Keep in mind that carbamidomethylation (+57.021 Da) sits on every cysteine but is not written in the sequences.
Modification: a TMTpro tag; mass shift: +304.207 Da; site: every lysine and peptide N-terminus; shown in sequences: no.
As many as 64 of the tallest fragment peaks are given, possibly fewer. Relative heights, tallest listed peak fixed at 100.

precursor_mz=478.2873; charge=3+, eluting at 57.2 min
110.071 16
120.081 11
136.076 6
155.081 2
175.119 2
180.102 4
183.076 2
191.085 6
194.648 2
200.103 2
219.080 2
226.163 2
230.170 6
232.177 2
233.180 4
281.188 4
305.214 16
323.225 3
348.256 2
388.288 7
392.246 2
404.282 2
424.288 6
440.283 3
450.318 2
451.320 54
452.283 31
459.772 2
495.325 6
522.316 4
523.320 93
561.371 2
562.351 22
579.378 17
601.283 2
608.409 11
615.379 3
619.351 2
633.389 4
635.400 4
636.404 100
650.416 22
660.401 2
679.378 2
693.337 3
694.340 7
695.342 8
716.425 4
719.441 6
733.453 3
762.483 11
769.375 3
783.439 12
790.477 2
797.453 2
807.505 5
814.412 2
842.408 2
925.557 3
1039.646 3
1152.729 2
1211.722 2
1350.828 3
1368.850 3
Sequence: FALM[+15.9949]AQK (prob. 99%)
Chemical formula: C53[13C]14H111N11[15N]4O16S
Calculated monoisotopic mass: 1431.8405 Da
Matched intensity: 74%
Protein match: Complex I assembly factor ACAD9, mitochondrial (Acad9, B1WC61)
Position in protein: 350-356
Precursor neutral mass: 1431.840 Da
Residues whose order the peaks leave open: none
Matched peaks:
imm F	120.08
int. M[+15.9949]A-CO	191.09
int. AQ	200.10
int. M[+15.9949]A	219.08
y1²⁺	226.16
intact tag	305.21
a1	424.29
y1	451.32
b1	452.28
a2	495.33
b2	523.32
y2-H2O	561.37
y2-NH3	562.35
y2	579.38
a3	608.41
y3-NH3	633.39
b3	636.40
y3	650.42
b4-CH4SO	719.44
y4-CH4SO	733.45
b4	783.44
b5-CH4SO	790.48
y4	797.45

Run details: Species sampled: Rattus norvegicus. Sample conditions: material: hippocampus; time: aged (70 weeks old at start); tmt mix: ethanol gavage and water gavage rats; fraction: 18. Digestion was done with trypsin. Note that the instrument was Q Exactive HF.